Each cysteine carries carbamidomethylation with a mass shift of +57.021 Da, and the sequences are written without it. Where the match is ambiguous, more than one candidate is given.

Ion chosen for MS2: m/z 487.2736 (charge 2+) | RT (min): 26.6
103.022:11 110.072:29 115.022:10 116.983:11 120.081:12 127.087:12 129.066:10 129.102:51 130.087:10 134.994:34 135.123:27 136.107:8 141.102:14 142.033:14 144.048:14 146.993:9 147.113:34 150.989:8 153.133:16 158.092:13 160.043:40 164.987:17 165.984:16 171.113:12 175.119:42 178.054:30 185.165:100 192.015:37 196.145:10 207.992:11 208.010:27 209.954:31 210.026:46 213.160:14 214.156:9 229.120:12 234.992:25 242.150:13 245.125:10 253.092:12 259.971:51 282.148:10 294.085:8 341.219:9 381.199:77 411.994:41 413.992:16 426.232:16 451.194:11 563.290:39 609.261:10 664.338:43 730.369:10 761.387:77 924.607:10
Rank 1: VLPTHDASK[Label:13C(6)]
Reliability: high, 99%
Modified residues: a heavy SILAC label on K9; Error: -1.0 ppm; Bond coverage: 5 of 8; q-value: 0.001; Protein match: Filamin-A (Flna, Q8BTM8); Residues whose order the peaks leave open: V1-L2, D6-S8
Fragment assignments: y1 (153.133), y4 (426.232), y5 (563.290), y5^2+ (282.148), y6 (664.338), y7 (761.387), y7^2+ (381.199), b2 (213.160), y1-H2O (135.123), y1-NH3 (136.107), a2 (185.165), PTHD internal (451.194), PTHDAS internal (609.261), immonium H (110.072)

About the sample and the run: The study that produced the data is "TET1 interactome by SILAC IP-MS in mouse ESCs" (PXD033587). In terms of species, the sample is from Mus musculus. Sample conditions: material: embryonic stem cells; silac mix: Tet1 FLAG IP (light) vs empty vector IP (heavy). Proteolytic enzyme: trypsin. Acquisition details: instrument LTQ Orbitrap Velos, fragmentation HCD.